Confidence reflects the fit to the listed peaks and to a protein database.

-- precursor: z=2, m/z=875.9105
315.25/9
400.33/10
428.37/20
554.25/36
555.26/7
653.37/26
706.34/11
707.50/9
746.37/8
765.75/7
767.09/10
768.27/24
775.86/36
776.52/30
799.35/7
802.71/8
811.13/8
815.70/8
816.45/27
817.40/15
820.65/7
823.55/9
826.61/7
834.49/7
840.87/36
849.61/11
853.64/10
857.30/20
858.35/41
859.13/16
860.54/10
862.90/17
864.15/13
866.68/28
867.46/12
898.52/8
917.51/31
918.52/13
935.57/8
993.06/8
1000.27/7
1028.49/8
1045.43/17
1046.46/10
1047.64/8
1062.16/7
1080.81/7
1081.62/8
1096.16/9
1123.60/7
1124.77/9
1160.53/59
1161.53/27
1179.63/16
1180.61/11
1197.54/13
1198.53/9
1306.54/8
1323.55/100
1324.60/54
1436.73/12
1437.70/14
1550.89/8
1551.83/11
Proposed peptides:
  TVNIYDQTYVDEYK 99%
PTMs: none; Mass error: -1.9 ppm; Matched intensity: 55%; Backbone bonds with an ion: 9 of 13; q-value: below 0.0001; Residues the ladder does not order: T1-V2, D11-K14
Marked peaks:
315.25 b3
400.33 a4
428.37 b4
554.25 y4
555.26 y4+i
653.37 y5
706.34 b6
775.86 y12^2
799.35 y6-17
816.45 y6 or b7-18
834.49 b7
917.51 y7
918.52 y7+i
935.57 b8
1028.49 y8-17
1045.43 y8
1046.46 y8+i
1081.62 b9-17
1160.53 y9
1161.53 y9+i
1179.63 b10-18
1197.54 b10
1198.53 b10+i
1306.54 y10-17
1323.55 y10
1324.60 y10+i
1436.73 y11

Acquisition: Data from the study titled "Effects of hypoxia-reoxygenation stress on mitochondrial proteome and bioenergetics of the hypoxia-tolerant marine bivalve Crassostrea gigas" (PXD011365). Taxon: Magallana gigas. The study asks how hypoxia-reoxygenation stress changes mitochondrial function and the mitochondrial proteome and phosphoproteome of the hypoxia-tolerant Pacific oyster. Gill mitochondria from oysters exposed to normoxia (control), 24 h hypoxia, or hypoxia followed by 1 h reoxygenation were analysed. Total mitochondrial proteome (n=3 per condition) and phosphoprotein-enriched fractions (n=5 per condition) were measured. Sample conditions: material: gill mitochondria; extract: phosphoprotein-enriched mitochondrial proteins. Digested with trypsin. Low-resolution MS/MS; allow 0.5 m/z on fragment masses.